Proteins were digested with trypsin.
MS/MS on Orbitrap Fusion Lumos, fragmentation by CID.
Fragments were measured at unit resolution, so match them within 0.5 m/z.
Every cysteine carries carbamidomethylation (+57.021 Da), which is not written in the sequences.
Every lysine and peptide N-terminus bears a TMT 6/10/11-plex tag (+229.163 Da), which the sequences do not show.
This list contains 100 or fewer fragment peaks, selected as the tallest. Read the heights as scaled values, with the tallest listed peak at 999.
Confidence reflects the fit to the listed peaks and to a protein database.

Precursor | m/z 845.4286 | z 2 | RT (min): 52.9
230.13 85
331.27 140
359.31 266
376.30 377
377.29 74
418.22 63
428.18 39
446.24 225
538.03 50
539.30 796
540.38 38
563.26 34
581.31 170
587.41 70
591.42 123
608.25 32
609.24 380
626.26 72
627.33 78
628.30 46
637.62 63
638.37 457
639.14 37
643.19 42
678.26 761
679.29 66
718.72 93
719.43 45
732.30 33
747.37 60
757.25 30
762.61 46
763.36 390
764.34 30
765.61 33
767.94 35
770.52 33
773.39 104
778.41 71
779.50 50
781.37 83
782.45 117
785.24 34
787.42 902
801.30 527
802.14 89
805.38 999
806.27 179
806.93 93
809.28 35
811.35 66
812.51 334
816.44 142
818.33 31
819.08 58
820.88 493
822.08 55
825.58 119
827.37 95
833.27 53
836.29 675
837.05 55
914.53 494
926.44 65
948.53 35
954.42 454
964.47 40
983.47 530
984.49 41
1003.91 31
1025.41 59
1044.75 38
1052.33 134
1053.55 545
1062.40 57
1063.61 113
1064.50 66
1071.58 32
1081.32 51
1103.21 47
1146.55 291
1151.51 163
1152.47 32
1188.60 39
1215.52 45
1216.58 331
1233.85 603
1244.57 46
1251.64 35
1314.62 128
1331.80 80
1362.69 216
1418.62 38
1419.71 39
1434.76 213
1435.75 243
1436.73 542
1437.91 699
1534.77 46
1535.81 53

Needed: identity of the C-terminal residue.
The residue is lysine (K).

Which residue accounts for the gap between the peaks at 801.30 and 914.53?
They sit 113.23 apart, and that matches leucine or isoleucine (L/I) (residue mass 113.08).

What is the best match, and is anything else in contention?
ESYS[+79.9663]IYVYK - 0.99

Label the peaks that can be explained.
331.27 [a1], 359.31 [b1 or y1-NH3], 376.30 [y1], 377.29 [y1+i], 418.22 [a2], 428.18 [b2-H2O], 446.24 [b2], 539.30 [y2], 540.38 [y2+i], 581.31 [a3], 591.42 [b3-H2O], 609.24 [b3], 638.37 [y3], 678.26 [b4-H3PO4], 679.29 [b4-H3PO4+i], 801.30 [y4], 802.14 [y4+i], 836.29 [precursor-H2O^2], 914.53 [y5], 954.42 [b6-H3PO4], 983.47 [y6-H3PO4], 984.49 [y6-H3PO4+i], 1052.33 [b6], 1053.55 [b7-H3PO4], 1063.61 [y6-H2O], 1146.55 [y7-H3PO4], 1151.51 [b7], 1152.47 [b7+i], 1216.58 [b8-H3PO4], 1244.57 [y7], 1314.62 [b8 or y8-NH3]

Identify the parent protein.
Histone H2B type 3-B (H2BC26, Q8N257), residues 36 to 44 (shared; other genes: 6).

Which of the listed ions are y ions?
y1, y2, y3, y4, y5 and y7.